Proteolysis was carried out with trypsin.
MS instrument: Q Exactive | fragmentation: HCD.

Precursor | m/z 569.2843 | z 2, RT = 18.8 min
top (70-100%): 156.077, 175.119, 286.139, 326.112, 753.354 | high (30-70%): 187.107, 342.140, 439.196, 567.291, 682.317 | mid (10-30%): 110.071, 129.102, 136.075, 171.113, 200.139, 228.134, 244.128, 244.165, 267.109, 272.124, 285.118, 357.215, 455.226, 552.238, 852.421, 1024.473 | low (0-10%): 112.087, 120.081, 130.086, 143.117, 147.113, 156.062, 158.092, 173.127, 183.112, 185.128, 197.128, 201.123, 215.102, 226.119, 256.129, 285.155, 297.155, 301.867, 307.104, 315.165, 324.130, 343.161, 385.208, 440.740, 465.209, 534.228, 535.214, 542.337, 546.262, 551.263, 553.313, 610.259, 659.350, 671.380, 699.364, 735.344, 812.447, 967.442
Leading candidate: IGDVADKIC(triox)R, 90%
Elemental formula: C45H80N14O18S
Calculated mass: 1136.5496 Da
Explained intensity: 62%
Backbone bonds with an ion: 9 of 9
Stretches of unproven order: none
Peak annotations: imm. R-17 at 112.087 | a(2) at 143.117 | y(1)-17 at 158.092 | b(2) at 171.113 | y(1) at 175.119 | int(DV-28) at 187.107 | int(DV) at 215.102 | int(DK) at 244.128 | int(GDV) at 272.124 | b(3) at 286.139 | int(ADK) at 315.165 | y(2) at 326.112 | int(GDVA) at 343.161 | a(4) at 357.215 | b(4) at 385.208 | y(3) at 439.196 | y(4) at 567.291 | y(5) at 682.317 | b(7) at 699.364 | y(6)-18 at 735.344 | y(6) at 753.354 | b(8) at 812.447 | y(7) at 852.421 | y(8) at 967.442 | y(9) at 1024.473